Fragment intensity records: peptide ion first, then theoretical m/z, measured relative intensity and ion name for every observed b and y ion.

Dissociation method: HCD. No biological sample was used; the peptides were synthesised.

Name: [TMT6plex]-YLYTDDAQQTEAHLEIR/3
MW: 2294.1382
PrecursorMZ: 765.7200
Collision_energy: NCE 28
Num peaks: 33
175.119 24 y1
288.203 66 y2
334.198 21 y5^2
369.716 21 y6^2
393.234 10 b1
417.246 34 y3
434.238 14 y7^2
484.762 24 y8^2
506.318 31 b2
530.330 38 y4
548.791 24 y9^2
612.820 10 y10^2
648.339 28 y11^2
667.389 59 y5
669.381 52 b3
705.852 34 y12^2
738.426 66 y6
770.429 24 b4
867.468 59 y7
883.415 31 b13^2
885.456 31 b5
895.421 7 y15^2
939.957 14 b14^2
968.516 100 y8
1000.482 90 b6
1004.479 38 b15^2
1061.021 17 b16^2
1071.520 72 b7
1096.575 55 y9
1199.578 52 b8
1224.633 10 y10
1327.637 10 b9
1628.764 7 b12

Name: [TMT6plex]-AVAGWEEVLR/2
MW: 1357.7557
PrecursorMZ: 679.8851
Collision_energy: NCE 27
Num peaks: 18
175.119 98 y1
288.203 7 y2
301.207 81 b1
387.271 54 y3
400.276 78 b2
471.313 53 b3
516.314 61 y4
528.334 19 b4
645.357 6 y5
714.414 30 b5
831.436 10 y6
843.456 71 b6
888.457 47 y7
959.495 82 y8
972.499 100 b7
1058.563 61 y9
1071.567 66 b8
1184.651 53 b9

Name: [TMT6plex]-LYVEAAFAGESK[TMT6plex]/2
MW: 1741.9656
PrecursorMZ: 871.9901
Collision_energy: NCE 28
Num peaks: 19
343.254 100 b1
376.276 44 y1
463.308 34 y2
506.318 48 b2
605.386 39 b3
649.372 49 y4
720.409 45 y5
734.429 48 b4
805.466 40 b5
867.477 48 y6
876.503 46 b6
938.514 48 y7
1009.552 36 y8
1023.571 36 b7
1094.608 31 b8
1138.594 54 y9
1237.663 18 y10
1280.672 22 b10
1400.726 63 y11

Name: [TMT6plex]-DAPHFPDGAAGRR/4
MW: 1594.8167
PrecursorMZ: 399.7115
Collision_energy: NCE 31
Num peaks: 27
175.119 17 y1
230.143 2 y4^2
265.662 1 y5^2
267.144 6 y8^3
294.172 79 y6^2
325.677 47 b4^2
345.197 14 b1
351.686 12 y7^2
361.853 3 y10^3
388.242 9 y3
394.204 2 y11^3
399.211 4 b5^2
400.212 100 y8^2
416.234 72 b2
459.279 3 y4
473.746 29 y9^2
505.251 2 b7^2
513.287 50 b3
533.761 3 b8^2
542.276 5 y10^2
587.337 6 y6
590.802 1 y11^2
626.321 1 y12^2
650.346 17 b4
702.364 4 y7
797.414 1 b5
799.417 2 y8

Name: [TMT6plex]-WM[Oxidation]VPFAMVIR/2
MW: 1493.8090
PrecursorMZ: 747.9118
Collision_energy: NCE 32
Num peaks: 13
175.119 41 y1
288.203 100 y2
387.271 2 y3
416.250 18 b1
563.285 7 b2
662.353 10 b3
833.470 25 y7
932.539 10 y8
977.512 7 b6
1079.574 5 y9
1108.552 5 b7
1207.620 46 b8
1320.705 5 b9

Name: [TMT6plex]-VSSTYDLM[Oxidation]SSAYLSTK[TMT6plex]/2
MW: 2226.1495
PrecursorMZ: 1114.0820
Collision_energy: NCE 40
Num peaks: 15
329.239 75 b1
376.276 65 y1
416.271 38 b2
477.323 42 y2
503.303 35 b3
564.355 61 y3
604.350 34 b4
677.440 29 y4
767.414 12 b5
840.503 17 y5
882.441 100 b6
911.540 11 y6
995.525 21 b7
998.572 11 y7
1085.604 6 y8